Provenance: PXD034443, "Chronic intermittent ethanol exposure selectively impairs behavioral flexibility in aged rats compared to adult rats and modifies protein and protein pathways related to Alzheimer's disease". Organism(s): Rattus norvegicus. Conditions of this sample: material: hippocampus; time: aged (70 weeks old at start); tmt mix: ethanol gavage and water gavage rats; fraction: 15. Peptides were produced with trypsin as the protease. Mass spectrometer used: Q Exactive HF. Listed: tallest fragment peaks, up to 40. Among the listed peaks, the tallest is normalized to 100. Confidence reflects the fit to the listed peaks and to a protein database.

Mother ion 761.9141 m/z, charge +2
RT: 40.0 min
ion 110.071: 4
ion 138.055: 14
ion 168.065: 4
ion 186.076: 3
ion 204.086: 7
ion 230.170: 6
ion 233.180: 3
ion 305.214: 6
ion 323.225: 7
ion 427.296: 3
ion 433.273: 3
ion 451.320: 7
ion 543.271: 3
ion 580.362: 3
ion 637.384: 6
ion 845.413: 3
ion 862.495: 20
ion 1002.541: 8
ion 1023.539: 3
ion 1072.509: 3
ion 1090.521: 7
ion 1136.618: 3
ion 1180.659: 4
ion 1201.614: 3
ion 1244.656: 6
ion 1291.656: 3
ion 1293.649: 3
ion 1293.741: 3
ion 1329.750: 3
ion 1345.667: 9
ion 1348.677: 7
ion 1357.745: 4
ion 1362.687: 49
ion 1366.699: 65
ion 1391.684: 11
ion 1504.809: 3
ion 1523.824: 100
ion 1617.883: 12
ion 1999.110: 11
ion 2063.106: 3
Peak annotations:
y1: 451.320
y2: 580.362
y6: 1002.541
b7: 1072.509
tag ion: 305.214
Interpretation: [TMTpro]-TDAISEEK[TMTpro] with a sodium ion in place of a proton (+21.982 Da) (unlocalised)
Confidence: 40%
Observed mass: 1521.814 Da